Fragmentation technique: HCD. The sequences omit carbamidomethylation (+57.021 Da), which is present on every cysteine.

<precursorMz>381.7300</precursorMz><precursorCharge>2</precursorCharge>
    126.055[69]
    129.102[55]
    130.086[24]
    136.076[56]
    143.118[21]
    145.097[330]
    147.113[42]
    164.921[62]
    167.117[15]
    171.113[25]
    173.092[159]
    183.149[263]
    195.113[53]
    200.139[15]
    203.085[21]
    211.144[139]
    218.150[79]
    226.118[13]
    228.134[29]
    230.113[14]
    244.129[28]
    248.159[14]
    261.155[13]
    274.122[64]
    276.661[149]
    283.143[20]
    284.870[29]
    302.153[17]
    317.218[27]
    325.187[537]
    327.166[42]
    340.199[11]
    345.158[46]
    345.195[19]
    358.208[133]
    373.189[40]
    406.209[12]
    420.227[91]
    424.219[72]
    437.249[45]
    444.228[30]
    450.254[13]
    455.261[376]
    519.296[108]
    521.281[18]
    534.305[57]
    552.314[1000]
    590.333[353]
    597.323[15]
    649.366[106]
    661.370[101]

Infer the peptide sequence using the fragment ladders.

Neutral mass 761.445 Da (precursor m/z 381.7300, 2+).

For the y series, read from the C-terminus and start from water plus a proton (19.018):
y1 147.113: +128.095 = K
y ion 261.155: +114.042 = tentatively N, or G + G
y ion 358.208: +97.053 = P
y ion 455.261: +97.053 = P
y ion 552.314: +97.053 = P
y ion 649.366: +97.052 = P
Last y ion to MH+: 113.09 = L/I

Putting the steps together: LPPPP<gap 114.042>K. This is not a full sequence. Read L as L or I.

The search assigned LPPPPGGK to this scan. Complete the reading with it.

114.042 Da is GG, whose residues add up to 114.043.
The peptide's calculated mass is 761.444 Da.

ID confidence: very high, 99%
Marked peaks:
y_1	147.113
y_3	261.155
y_4	358.208
y_5	455.261
y_5(2+)	228.134
y_6	552.314
y_6(2+)	276.661
y_7	649.366
y_7(2+)	325.187
b_2	211.144
y_1-18	129.102
y_1-17	130.086
y_3-17	244.129
y_4-18	340.199
a_2	183.149
internal-PP-28	167.117
internal-PP	195.113
internal-PPPGG	406.209